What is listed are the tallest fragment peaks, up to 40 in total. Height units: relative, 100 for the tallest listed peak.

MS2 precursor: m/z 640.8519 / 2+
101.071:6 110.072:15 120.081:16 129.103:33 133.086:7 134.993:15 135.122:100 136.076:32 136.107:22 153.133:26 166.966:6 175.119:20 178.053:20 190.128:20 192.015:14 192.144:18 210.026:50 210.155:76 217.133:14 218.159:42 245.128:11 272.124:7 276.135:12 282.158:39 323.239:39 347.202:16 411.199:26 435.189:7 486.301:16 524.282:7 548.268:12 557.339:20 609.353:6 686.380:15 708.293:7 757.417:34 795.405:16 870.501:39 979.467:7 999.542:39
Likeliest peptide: M(+15.99)K(+6.02)EIAEAYLGK(+6.02) (very strong, 99%)
Chemical formula: C44[13C]12H93N13O18S | Calculated mass: 1279.6885 Da | Precursor error: +0.6 ppm | Intensity explained: 69% | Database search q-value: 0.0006 | From protein: Heat shock cognate 71 kDa protein (Hspa8, P63017) | Protein's organism: Mus musculus | Residues whose order the peaks leave open: M1-K2
Peak annotations:
101.071 6 unassigned
110.072 15 unassigned
120.081 16 unassigned
129.103 33 unassigned
133.086 7 unassigned
134.993 15 unassigned
135.122 100 y1-H2O
136.076 32 immonium Y
136.107 22 y1-NH3
153.133 26 y1
166.966 6 unassigned
175.119 20 unassigned
178.053 20 unassigned
190.128 20 unassigned
192.015 14 unassigned
192.144 18 y2-H2O
210.026 50 unassigned
210.155 76 y2
217.133 14 unassigned
218.159 42 b2-CH4SO
245.128 11 unassigned
272.124 7 int. AEA
276.135 12 unassigned
282.158 39 b2
323.239 39 y3
347.202 16 b3-CH4SO
411.199 26 b3
435.189 7 int. AEAY
486.301 16 y4
524.282 7 b4
548.268 12 unassigned
557.339 20 y5
609.353 6 unassigned
686.380 15 y6
708.293 7 unassigned
757.417 34 y7
795.405 16 b7
870.501 39 y8
979.467 7 unassigned
999.542 39 y9

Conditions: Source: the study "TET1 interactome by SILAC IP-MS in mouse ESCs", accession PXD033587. Origin (species): Mus musculus. Conditions of this sample: material: embryonic stem cells; silac mix: Tet1 FLAG IP (light) vs empty vector IP (heavy). Enzyme: trypsin. Tandem mass spectra were obtained on LTQ Orbitrap Velos by means of HCD fragmentation.